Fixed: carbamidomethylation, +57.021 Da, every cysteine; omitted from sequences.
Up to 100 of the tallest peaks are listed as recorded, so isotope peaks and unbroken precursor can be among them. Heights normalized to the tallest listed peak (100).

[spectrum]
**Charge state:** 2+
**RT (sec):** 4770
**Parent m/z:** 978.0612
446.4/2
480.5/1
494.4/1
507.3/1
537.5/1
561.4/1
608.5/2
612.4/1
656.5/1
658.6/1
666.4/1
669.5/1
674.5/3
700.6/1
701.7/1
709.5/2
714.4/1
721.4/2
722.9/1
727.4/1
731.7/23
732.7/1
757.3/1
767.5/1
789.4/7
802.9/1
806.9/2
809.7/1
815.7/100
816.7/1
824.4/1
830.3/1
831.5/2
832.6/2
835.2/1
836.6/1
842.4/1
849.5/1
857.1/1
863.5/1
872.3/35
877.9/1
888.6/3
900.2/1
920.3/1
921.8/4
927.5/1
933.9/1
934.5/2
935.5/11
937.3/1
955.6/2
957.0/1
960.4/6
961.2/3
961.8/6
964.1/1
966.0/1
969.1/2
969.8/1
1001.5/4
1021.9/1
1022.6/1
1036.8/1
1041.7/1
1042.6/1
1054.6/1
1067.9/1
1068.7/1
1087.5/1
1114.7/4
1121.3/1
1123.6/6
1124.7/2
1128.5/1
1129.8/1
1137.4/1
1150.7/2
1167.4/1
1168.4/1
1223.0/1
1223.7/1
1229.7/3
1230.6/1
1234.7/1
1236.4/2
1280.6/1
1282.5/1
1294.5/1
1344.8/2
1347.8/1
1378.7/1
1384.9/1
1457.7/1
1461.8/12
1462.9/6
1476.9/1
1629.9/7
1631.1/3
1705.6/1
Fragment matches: 721.4 is y6+, 1123.6 is y10+, 1461.8 is y13+, 731.7 is y13++, 1629.9 is y15+, 815.7 is y15++, 872.3 is y16++, 832.6 is b8+, 1124.7 is y10+ M+1, 1462.9 is y13+ M+1, 1631.1 is y15+ M+1
Suggested sequence: LVLPAPQISDAELQEVVK[+6.0201], 0.99
Formula: C82[13C]6H149N21O28
Theoretical neutral mass: 1954.1082 Da
Precursor error: -0.2 ppm
Order not shown by the fragments: L1-V2, P4-A5, P6-I8, S9-E12, L13-K18

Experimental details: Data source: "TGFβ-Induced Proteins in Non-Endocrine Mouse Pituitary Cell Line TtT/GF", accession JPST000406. The material is from Mus musculus. The sample: strain: TtT/GF; material: cultured cells; silac mix: vehicle (light) and SB431542 TGFβ receptor I inhibitor (heavy); fraction: fraction 4. Digestion of the proteins employed trypsin. What were the spectra measured on? LTQ Orbitrap. Fragment m/z values are accurate only to about 0.5.